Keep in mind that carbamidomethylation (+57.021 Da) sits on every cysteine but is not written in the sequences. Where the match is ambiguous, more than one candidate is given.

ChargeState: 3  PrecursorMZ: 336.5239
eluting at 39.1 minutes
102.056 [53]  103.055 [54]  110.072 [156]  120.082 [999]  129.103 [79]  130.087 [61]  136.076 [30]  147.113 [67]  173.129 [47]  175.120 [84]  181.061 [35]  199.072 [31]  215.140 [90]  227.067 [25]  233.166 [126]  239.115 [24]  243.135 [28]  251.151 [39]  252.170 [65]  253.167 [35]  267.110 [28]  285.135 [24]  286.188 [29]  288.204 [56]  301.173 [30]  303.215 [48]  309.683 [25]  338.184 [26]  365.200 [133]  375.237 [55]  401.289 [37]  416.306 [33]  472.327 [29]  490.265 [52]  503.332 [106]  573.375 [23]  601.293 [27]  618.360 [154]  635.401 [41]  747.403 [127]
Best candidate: FIEDSLRK - 0.99
Modifications: none
Chemical formula: C45H74N12O14
Precursor error: +5.1 ppm
Intensity explained: 69%
Bonds covered: 5 of 7
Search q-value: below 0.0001
Species: Candida albicans
Neutral mass: 1006.550 Da
Order not shown by the fragments: F1-I2, S5-L6
Interpreted peaks:
imm(F): 120.082
y5: 618.360
y6-H2O²⁺: 365.200
y6: 747.403
a2: 233.166
y4: 503.332
internal IE-CO: 215.140
y1-H2O: 129.103
y1: 147.113
y4²⁺: 252.170
y1-NH3: 130.087
imm(E): 102.056
y2: 303.215
y5-NH3²⁺: 301.173
y2-NH3: 286.188
internal IE: 243.135
y5²⁺: 309.683

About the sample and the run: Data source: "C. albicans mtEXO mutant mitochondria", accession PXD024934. The origin of the sample is Candida albicans. The sample: material: isolated mitochondria; extract: FASP trypsin digest. Peptides were generated by digestion with trypsin. These are HCD spectra acquired on LTQ Orbitrap Elite.